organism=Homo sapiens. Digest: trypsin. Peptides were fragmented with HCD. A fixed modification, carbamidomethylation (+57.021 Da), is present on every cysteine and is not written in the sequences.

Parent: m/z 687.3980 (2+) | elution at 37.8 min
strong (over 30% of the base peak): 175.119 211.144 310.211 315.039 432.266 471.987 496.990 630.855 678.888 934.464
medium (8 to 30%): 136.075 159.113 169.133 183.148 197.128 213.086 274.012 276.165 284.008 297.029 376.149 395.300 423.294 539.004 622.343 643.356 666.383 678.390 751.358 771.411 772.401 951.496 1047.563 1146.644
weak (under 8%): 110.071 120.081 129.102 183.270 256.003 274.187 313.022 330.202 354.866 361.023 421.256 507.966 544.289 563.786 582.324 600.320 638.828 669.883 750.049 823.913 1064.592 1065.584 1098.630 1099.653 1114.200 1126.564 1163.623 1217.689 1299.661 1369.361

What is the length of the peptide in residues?
11 residues.

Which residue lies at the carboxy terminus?
That is arginine (R).

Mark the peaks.
136.08 (Y immonium), 169.13 (int(PV-CO)), 175.12 (y1), 183.15 (a2), 197.13 (int(PV)), 211.14 (b2), 276.17 (y2), 310.21 (b3), 395.30 (a4), 423.29 (b4), 432.27 (y3), 544.29 (y4-NH3), 582.32 (y9^2), 622.34 (y10-NH3^2), 630.86 (y10^2), 643.36 (y5-NH3), 678.39 (parent-H2O^2), 678.89 (parent-NH3^2), 771.41 (y6-NH3), 934.46 (y7-NH3), 951.50 (y7), 1047.56 (y8-NH3), 1064.59 (y8), 1098.63 (b9)

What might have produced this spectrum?
LPVLYQVERTR - firm, 99%

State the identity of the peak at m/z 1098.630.
m/z 1098.630 is assigned as b9, that is, the first 9 residues (LPVLYQVER), charge 1+.